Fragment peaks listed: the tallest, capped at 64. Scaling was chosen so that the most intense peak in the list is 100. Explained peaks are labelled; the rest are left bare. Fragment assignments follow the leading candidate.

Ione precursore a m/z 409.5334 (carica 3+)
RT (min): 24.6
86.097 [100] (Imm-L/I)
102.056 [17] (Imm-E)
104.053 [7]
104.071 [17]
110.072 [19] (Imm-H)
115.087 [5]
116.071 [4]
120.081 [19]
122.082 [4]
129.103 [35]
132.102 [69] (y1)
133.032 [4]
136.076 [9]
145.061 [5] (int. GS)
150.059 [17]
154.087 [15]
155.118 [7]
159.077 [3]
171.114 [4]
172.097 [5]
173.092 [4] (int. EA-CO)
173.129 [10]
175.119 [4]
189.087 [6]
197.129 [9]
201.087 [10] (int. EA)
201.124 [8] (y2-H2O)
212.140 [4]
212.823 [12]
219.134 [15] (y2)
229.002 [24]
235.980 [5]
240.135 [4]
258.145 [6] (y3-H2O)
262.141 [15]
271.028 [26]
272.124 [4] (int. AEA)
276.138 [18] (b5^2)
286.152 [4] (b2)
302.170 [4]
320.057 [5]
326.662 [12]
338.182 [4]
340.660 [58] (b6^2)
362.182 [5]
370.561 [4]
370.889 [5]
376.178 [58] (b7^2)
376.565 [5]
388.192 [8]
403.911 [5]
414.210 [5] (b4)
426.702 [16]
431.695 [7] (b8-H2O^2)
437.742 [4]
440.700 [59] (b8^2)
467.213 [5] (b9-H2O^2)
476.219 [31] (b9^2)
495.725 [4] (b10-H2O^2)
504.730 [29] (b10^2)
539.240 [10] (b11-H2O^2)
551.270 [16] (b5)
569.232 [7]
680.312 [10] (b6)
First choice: REAGHEAEAGSL
P(correct): 99%
Also possible: none
Elemental formula: C49H79N17O20; Precursor error: +7.8 ppm; Intensity explained: 61%; Bonds covered: 9 of 11; Source protein: NBAS subunit of NRZ tethering complex (NBAS, A2RRP1); Location: 2335-2346

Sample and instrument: The sample is from Homo sapiens. Conditions of this sample: strain: HAP1; material: cultured cells; extract: HLA class I immunopeptides (W6/32 immunoprecipitation). The peptides went into the measurement without being digested by a protease. Spectra were recorded on Q Exactive HF using HCD fragmentation.